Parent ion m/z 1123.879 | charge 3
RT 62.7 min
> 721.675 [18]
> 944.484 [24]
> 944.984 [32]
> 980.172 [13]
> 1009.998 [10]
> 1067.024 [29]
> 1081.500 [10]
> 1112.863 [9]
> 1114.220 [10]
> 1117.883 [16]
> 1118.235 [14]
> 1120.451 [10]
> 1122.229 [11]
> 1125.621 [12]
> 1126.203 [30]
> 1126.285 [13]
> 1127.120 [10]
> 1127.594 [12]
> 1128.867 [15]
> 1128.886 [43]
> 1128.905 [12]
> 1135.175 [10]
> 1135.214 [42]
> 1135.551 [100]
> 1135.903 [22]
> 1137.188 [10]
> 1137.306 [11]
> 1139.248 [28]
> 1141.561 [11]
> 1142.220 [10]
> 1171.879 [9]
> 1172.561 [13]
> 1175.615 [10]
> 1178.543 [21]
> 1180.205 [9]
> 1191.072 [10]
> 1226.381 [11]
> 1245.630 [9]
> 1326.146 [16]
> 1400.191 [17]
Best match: EQQN(deam)AFYEILNMPNLNEEQRN(deam)GFIQSLK (unlikely); else EQQ(deam)NAFYEILNMPNLNEEQRN(deam)GFIQSLK (unlikely); else EQQNAFYEILNMPN(deam)LNEEQRNGFIQSLK via the M+1 peak (unlikely); else EQ(deam)QNAFYEILNMPNLNEEQRN(deam)GFIQSLK (unlikely)
Precursor neutral mass: 3368.615 Da
Annotation (first sequence): 944.484 (y16++), 1009.998 (y17++), 1067.024 (y18++), 1326.146 (y22++), 1117.883 (precursor-H2O+++), 944.984 (y16++ isotope)

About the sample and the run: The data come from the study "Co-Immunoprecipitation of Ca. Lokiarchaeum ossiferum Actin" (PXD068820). Species sampled: Candidatus Lokiarchaeum ossiferum. Mild formaldehyde crosslinking, detergent lysis, anti-Lokiactin or IgG magnetic-bead IP; on-bead LysC/trypsin digestion, C18 StageTips; nanoLC (Aurora C18, 60 min gradient) on timsTOF HT in DDA-PASEF mode; FragPipe label-free quantification. Conditions of this sample: material: formaldehyde-crosslinked cell lysate; treatment: anti-Lokiactin antibody pull-down; extract: immunoprecipitation, on-bead digest. The peptides come from proteins digested with trypsin. For these measurements the instrument was timsTOF HT.